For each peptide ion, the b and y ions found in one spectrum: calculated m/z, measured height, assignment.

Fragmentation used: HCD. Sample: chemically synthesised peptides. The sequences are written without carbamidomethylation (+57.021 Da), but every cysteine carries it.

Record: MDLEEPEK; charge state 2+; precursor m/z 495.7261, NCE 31
147.11[7] (y(1))
247.07[43] (b(2))
276.16[3] (y(2))
360.16[6] (b(3))
372.69[3] (y(6)^2)
373.21[65] (y(3))
489.20[1] (b(4))
502.25[18] (y(4))
618.24[1] (b(5))
631.29[30] (y(5))
744.38[66] (y(6))
859.40[100] (y(7))

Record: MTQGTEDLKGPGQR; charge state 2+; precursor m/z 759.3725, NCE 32
175.12[14] (y(1))
233.10[11] (b(2))
418.18[8] (b(4))
435.74[2] (y(8)^2)
457.25[24] (y(4))
514.27[100] (y(5))
550.79[6] (y(10)^2)
579.30[20] (y(11)^2)
642.37[38] (y(6))
643.33[24] (y(12)^2)
648.27[3] (b(6))
693.85[36] (y(13)^2)
755.45[37] (y(7))
763.29[7] (b(7))
870.48[28] (y(8))
876.38[5] (b(8))
999.52[25] (y(9))
1061.49[4] (b(10))
1100.57[19] (y(10))
1157.59[61] (y(11))
1285.65[16] (y(12))

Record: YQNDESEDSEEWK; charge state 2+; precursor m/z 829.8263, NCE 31
147.11[18] (y(1))
292.13[79] (b(2))
333.19[49] (y(2))
406.17[4] (b(3))
462.23[17] (y(3))
521.20[11] (b(4))
591.28[10] (y(4))
678.31[42] (y(5))
793.34[32] (y(6))
922.38[26] (y(7))
1009.41[57] (y(8))
1138.45[26] (y(9))
1253.48[28] (y(10))
1367.52[100] (y(11))

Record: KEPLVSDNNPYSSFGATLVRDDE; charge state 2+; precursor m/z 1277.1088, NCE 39
258.14[100] (b(2))
355.20[14] (b(3))
468.28[23] (b(4))
534.22[49] (y(4))
567.35[24] (b(5))
633.28[43] (y(5))
746.37[36] (y(6))
847.42[37] (y(7))
883.45[7] (b(8))
918.45[20] (y(8))
975.47[75] (y(9))
997.49[11] (b(9))
1122.54[43] (y(10))
1209.57[49] (y(11))
1296.61[47] (y(12))
1459.67[11] (y(13))
1556.72[32] (y(14))

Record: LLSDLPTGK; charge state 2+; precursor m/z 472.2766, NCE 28
147.11[9] (y(1))
204.13[2] (y(2))
227.18[27] (b(2))
402.23[19] (y(4))
415.73[2] (y(8)^2)
429.23[2] (b(4))
515.32[14] (y(5))
630.35[9] (y(6))
717.38[100] (y(7))
830.46[15] (y(8))